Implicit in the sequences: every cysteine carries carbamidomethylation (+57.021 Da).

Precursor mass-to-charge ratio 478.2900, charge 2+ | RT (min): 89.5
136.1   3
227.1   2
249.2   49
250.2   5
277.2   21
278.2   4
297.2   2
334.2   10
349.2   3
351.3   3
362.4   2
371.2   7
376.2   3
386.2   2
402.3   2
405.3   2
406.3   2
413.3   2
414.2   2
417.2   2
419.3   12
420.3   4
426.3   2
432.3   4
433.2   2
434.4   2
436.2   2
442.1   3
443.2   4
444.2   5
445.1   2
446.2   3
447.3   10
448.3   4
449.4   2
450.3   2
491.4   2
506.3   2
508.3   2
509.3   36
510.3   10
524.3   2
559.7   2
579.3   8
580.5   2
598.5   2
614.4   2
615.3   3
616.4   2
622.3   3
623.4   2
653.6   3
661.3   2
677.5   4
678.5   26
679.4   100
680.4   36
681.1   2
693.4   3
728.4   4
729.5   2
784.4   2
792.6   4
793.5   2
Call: YLGLPGSLK(+8) 98%
Molecular formula: C39[13C]6H74N8[15N]2O12 | Explained intensity: 65% | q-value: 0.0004 | Protein's organism: Homo sapiens | Order not fixed by the main ion series: P5-K9
Peak annotations:
249.2: a2
277.2: b2
334.2: b3
419.3: a4
447.3: b4
448.3: b4 isotope
491.4: y5-H2O
509.3: y5
510.3: y5 isotope
679.4: y7
680.4: y7 isotope
792.6: y8
793.5: y8 isotope

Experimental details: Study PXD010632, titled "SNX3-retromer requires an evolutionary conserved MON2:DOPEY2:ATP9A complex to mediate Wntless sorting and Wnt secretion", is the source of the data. Sampled organism(s): Homo sapiens. Experimental condition: strain: RPE-1; material: cell lysate; extract: GFP nanotrap immunoprecipitation; silac channels: GFP (light), GFP-SNX3 (medium), GFP-SNX12 (heavy). enzyme=trypsin. Acquired on LTQ Orbitrap Velos with CID. Fragment tolerance: 0.5 m/z.